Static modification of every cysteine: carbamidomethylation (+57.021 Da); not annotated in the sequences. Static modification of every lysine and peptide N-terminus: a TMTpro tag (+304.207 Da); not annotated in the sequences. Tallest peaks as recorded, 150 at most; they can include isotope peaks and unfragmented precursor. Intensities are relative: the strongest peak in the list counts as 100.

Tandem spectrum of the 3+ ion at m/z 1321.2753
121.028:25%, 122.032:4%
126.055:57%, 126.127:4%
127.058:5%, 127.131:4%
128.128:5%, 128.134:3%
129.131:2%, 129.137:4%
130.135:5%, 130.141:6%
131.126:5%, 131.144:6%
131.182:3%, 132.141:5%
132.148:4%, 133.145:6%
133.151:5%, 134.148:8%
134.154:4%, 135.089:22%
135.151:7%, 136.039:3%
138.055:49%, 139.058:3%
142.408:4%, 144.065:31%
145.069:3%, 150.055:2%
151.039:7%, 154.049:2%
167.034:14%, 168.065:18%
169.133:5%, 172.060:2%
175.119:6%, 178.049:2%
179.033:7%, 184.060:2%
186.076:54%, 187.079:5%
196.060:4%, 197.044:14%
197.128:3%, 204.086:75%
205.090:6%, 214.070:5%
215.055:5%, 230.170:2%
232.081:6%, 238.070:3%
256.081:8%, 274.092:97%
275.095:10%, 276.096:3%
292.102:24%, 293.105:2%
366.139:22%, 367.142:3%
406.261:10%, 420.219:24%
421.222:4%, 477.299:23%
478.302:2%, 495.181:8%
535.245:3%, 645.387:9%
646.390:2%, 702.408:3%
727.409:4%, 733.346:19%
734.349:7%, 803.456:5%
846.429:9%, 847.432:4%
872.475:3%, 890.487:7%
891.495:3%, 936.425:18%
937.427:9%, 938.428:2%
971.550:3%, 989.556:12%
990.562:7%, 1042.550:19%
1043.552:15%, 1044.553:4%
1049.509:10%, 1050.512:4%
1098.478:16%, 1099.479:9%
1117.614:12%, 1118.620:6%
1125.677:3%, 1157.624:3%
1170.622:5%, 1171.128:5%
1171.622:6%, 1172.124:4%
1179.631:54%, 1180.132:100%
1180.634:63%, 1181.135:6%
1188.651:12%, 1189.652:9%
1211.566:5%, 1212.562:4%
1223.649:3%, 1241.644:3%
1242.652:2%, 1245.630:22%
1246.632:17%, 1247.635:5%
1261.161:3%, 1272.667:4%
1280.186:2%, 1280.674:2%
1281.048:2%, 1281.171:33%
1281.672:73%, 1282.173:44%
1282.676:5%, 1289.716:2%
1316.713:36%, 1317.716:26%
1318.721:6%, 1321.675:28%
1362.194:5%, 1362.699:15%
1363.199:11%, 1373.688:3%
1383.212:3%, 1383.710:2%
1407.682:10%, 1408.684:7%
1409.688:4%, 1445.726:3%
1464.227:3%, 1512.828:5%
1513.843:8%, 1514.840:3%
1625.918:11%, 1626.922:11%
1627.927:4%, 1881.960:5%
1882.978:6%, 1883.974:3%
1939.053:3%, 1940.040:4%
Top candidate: TAPAGTSVQAQPVLPTDSASR with O-linked sugar of composition HexNAc2Hex2NeuAc3 (+1603.551 Da); the site is not settled (0.90)
Annotation: 1180.132: Y0^2+i; 274.092: oxonium NeuAc-H2O; 204.086: oxonium HexNAc; 1281.672: Y1^2+i; 1180.634: Y0^2+2i; 1179.631: Y0^2; 186.076: oxonium HexNAc-H2O; 138.055: oxonium HexNAc fragment; 1282.173: Y1^2+2i; 1316.713: b11; 1281.171: Y1^2; 144.065: oxonium HexNAc fragment; 1317.716: b11+i; 420.219: y4; 292.102: oxonium NeuAc; 477.299: b2; 366.139: oxonium HexHexNAc; 733.346: y7; 1042.550: y10; 168.065: oxonium HexNAc-2H2O; 1043.552: y10+i; 1117.614: b9; 989.556: b8; 1188.651: b10; 1626.922: b14+i; 1625.918: b14; 275.095: oxonium NeuAc-H2O+i; 406.261: b1; 846.429: y8; 1189.652: b10+i; 645.387: b4; 1513.843: b13+i; 134.148: reporter; 990.562: b8+i; 135.151: reporter; 734.349: y7+i; 890.487: b7; 1181.135: Y0^2+3i; 175.119: y1; 205.090: oxonium HexNAc+i; 130.141: reporter; 131.144: reporter; 1882.978: y19+i; 1318.721: b11+2i; 133.145: reporter; 1118.620: b9+i; 169.133: internal PV-28; 1881.960: y19; 132.141: reporter; 187.079: oxonium HexNAc-H2O+i; 133.151: reporter; 1282.676: Y1^2+3i; 128.128: reporter; 1512.828: b13; 803.456: b6; 130.135: reporter; 847.432: y8+i; 134.154: reporter; 1940.040: b17+i; 132.148: reporter; 129.137: reporter; 126.127: reporter; 421.222: y4+i; 1627.927: b14+2i; 1044.553: y10+2i; 127.131: reporter; 139.058: oxonium HexNAc fragment+i; 367.142: oxonium HexHexNAc+i; 702.408: b5; 535.245: y5; 128.134: reporter; 1939.053: b17; 1514.840: b13+2i; 197.128: internal PV; 276.096: oxonium NeuAc-H2O+2i; 971.550: b8-18; 872.475: b7-18; 1241.644: y12; 891.495: b7+i; 1883.974: y19+2i; 145.069: oxonium HexNAc fragment+i; 293.105: oxonium NeuAc+i; 1242.652: y12+i; 129.131: reporter; 478.302: b2+i; 646.390: b4+i

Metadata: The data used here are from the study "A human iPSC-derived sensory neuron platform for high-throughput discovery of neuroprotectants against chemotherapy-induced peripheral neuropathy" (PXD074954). Species: Homo sapiens. Sample conditions: run type: fraction series; extract: Fe-NTA phosphopeptide enrichment; fraction: 7. The digesting enzyme was trypsin. Tandem mass spectra were obtained on Orbitrap Ascend by means of HCD fragmentation.